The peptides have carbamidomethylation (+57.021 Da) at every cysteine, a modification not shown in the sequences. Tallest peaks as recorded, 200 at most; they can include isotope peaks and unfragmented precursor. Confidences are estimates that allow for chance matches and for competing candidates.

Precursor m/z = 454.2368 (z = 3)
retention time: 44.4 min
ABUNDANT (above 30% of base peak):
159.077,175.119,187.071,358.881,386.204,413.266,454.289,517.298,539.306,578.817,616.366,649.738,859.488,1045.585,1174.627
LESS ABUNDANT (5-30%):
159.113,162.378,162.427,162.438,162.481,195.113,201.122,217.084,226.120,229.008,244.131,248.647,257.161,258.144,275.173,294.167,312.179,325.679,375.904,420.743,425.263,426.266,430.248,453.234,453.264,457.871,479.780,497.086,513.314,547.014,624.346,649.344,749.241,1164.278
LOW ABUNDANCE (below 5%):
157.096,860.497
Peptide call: DAESVDKVLEQK (confidence 99%)
Modified residues: none; Calculated mass: 1359.6882 Da; Explained intensity: 51%; Neutral mass: 1359.689 Da
Identified fragments: 159.077 a2 | 187.071 b2 | 217.084 internal-ES | 244.131 internal-DK | 257.161 y2-H2O | 258.144 y2-NH3 | 275.173 y2 | 386.204 y3-H2O | 430.248 y7++ | 479.780 y8++ | 517.298 y4 | 578.817 y10-H2O++ | 616.366 y5 | 859.488 y7 | 860.497 y7 13C | 1045.585 y9 | 1174.627 y10

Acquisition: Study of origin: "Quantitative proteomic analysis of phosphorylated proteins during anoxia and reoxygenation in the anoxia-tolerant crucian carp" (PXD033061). The sample originates from Carassius carassius. Recorded for this sample: material: brain; extract: phosphopeptides (TiO2 enrichment). The proteins had been digested by trypsin. Acquired on Q Exactive.